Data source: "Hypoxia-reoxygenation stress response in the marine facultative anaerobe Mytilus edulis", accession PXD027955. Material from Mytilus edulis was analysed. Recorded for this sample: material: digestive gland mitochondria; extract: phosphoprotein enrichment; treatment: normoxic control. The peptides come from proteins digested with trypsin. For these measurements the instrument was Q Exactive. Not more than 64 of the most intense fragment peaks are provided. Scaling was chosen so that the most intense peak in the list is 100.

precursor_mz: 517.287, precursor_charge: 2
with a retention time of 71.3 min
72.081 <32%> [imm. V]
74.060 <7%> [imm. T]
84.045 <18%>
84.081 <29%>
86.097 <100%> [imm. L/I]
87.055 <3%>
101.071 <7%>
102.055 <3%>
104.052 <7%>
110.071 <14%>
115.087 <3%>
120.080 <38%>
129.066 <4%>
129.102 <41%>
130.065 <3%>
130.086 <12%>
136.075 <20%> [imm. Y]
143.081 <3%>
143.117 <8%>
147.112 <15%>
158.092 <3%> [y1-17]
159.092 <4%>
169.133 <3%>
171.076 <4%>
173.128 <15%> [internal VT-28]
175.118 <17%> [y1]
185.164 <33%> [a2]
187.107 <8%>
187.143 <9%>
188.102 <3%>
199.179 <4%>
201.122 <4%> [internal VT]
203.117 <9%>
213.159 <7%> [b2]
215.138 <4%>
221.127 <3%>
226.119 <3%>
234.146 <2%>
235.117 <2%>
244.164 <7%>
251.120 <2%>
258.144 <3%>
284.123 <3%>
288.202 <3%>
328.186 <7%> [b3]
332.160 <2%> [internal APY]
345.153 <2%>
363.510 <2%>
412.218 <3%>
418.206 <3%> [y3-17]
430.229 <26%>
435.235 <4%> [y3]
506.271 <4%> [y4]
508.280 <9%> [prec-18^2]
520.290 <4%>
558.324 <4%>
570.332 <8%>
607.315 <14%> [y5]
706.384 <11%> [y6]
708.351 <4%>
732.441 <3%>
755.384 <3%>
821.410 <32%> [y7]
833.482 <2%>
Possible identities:
1) LVDVTAPYR | confident
Modified residues: none
Cleavages seen: 6 of 8
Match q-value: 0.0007
From protein: Transmembrane protein 214 (MEDL_34575, A0A8S3SJX2)
Taxon: Mytilus edulis
Order not shown by the fragments: L1-V2, P7-Y8